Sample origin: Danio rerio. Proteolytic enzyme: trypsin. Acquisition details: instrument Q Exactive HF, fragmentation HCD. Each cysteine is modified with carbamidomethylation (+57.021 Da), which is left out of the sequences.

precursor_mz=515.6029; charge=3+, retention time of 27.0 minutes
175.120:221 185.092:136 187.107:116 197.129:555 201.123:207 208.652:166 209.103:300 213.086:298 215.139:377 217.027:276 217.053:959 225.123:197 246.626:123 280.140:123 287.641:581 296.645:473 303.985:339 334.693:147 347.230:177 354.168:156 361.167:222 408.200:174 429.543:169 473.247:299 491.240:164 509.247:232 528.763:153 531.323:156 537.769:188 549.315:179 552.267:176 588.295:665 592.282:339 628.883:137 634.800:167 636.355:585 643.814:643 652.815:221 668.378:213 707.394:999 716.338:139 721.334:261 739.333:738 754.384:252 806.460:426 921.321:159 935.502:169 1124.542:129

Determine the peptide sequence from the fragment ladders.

Precursor record: m/z 515.6029 | charge 3+ | neutral mass 1543.787 Da.

Beginning at water plus a proton (19.018), read the y ions from the C-terminus:
y ion 347.230: +328.212 = a gap (residues unknown)
y ion 549.315: +202.085 = a gap (could be A + M, or T + T, in either order)
y ion 636.355: +87.040 = S
y ion 707.394: +71.039 = A
y ion 806.460: +99.066 = V
y ion 935.502: +129.042 = E
From the end of the y ladder to the whole peptide (MH+): 609.29 = a gap (residues unknown)

Reading the b ions from the N-terminus, with a proton (1.007) as the start:
b2 209.103: +208.096 = a gap (could be A + H, in either order)
b3 280.140: +71.037 = A
b4 408.200: +128.060 = Q
b5 509.247: +101.047 = T
b7 739.333: +230.086 = a gap (could be E + T, in either order)

The complement of y 935.502 lies 101.05 from b 509.247: T

Reading, N- to C-terminus: <208.096>AQTTEVAS<202.085><328.212> (unresolved stretches are given as masses).

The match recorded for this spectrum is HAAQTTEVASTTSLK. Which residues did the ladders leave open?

The gap of 208.096 is HA, calculated 208.096.
The gap of 202.085 is TT, calculated 202.095.
The gap of 328.212 is SLK, calculated 328.211.
Total: 1543.784 Da calculated, 1543.787 Da from the precursor.

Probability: 99%
Identified fragments: 347.230 -> y3, 549.315 -> y5, 636.355 -> y6, 707.394 -> y7, 806.460 -> y8, 935.502 -> y9, 209.103 -> b2, 280.140 -> b3, 408.200 -> b4, 509.247 -> b5, 739.333 -> b7, 491.240 -> b5-H2O, 592.282 -> b6-H2O, 296.645 -> b6-H2O^2, 721.334 -> b7-H2O, 361.167 -> b7-H2O^2, 634.800 -> b13-NH3^2, 201.123 -> int. SL